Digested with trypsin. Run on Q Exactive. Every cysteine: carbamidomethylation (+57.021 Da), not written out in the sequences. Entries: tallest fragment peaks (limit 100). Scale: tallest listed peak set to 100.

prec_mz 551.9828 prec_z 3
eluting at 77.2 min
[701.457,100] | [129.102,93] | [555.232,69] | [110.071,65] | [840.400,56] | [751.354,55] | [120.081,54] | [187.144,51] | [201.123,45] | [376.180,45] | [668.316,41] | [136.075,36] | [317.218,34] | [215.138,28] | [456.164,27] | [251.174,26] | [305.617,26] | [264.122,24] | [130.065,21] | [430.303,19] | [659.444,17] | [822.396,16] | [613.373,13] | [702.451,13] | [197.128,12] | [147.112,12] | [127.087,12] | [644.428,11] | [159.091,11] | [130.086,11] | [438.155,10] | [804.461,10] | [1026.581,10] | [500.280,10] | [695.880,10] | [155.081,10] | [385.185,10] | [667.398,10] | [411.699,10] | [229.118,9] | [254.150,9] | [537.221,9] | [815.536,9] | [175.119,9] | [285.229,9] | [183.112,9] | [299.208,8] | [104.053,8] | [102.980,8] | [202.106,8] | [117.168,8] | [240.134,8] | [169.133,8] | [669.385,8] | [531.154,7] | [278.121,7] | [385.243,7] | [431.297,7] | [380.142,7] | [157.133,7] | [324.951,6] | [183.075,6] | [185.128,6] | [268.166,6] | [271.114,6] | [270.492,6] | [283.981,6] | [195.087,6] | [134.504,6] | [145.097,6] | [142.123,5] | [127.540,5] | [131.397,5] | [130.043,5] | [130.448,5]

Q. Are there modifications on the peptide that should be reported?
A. Yes. To report: acetylation on K14.

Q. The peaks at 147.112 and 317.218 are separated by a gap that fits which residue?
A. The difference is 170.106, which corresponds to lysine (K) with acetylation, residue mass 170.106.

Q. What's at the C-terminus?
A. K, that is, lysine.

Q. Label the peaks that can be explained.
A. 147.112 -> y1, 317.218 -> y2, 430.303 -> y3, 644.428 -> y5, 701.457 -> y6, 195.087 -> b2, 456.164 -> b4, 555.232 -> b5, 278.121 -> b5²⁺, 668.316 -> b6, 385.185 -> b7²⁺, 840.400 -> b8, 129.102 -> y1-H2O, 130.086 -> y1-NH3, 299.208 -> y2-H2O, 438.155 -> b4-H2O, 537.221 -> b5-H2O, 751.354 -> b7-H2O, 376.180 -> b7-H2O²⁺, 822.396 -> b8-H2O, 411.699 -> b8-H2O²⁺, 157.133 -> AL-CO internal, 183.112 -> TV-H2O internal, 185.128 -> AL internal, 187.144 -> LT-CO internal, 197.128 -> LT-H2O internal, 201.123 -> TV internal, 215.138 -> LT internal, 385.243 -> VLTA internal, 110.071 -> immonium H

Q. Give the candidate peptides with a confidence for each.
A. HGCTVLTALGTILK[+42.0106]K - 99%

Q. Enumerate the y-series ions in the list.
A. y1, y2, y3, y5 and y6.

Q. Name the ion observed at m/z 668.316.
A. Ion b6 is the peak at m/z 668.316: the first 6 residues (HGCTVL), charge 1+.

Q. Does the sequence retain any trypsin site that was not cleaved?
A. No, none.